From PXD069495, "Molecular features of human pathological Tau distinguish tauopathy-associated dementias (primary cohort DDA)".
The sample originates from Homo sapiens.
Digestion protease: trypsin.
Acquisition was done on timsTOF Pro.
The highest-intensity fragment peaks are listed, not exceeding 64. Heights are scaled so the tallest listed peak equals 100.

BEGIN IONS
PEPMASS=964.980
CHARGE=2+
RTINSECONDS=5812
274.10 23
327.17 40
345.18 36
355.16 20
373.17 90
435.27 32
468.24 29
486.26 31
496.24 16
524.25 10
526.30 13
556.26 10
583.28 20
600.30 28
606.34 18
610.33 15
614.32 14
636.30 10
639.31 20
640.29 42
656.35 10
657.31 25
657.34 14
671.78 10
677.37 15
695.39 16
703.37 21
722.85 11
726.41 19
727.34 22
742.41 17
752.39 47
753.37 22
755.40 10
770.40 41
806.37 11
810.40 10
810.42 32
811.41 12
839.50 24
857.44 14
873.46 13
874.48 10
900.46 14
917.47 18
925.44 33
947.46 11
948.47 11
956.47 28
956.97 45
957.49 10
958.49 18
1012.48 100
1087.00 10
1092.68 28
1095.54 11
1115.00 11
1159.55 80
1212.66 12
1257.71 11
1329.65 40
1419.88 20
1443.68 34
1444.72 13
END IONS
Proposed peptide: ESGVINGLFSDDM(ox)LFLR (99%)
Modified residues: oxidation on M13 | Calculated monoisotopic mass: 1927.9350 Da | Matched intensity: 66% | Bonds covered: 12 of 16 | Protein: WD repeat-containing protein 47 (WDR47, O94967) | Species: Homo sapiens | Order not shown by the fragments: S2-G3, M13-L14, F15-R17
Peak annotations: 274.10 = b(3) | 345.18 = a(4) | 355.16 = b(4)-H2O | 373.17 = b(4) | 435.27 = y(3) | 468.24 = b(5)-H2O | 486.26 = b(5) | 583.28 = b(6)-NH3 | 600.30 = b(6) | 639.31 = b(7)-H2O | 640.29 = b(7)-NH3 | 657.31 = b(7) | 695.39 = y(5) | 742.41 = a(8) | 752.39 = b(8)-H2O | 753.37 = b(8)-NH3 | 770.40 = b(8) | 810.42 = y(6) | 900.46 = y(16)²⁺ | 917.47 = b(9) | 925.44 = y(7) | 948.47 = y(8)-CH4SO | 956.47 = precursor-NH3²⁺ | 956.97 = precursor-NH3²⁺ 13C | 1012.48 = y(8) | 1095.54 = y(9)-CH4SO | 1159.55 = y(9) | 1329.65 = y(11) | 1443.68 = y(12)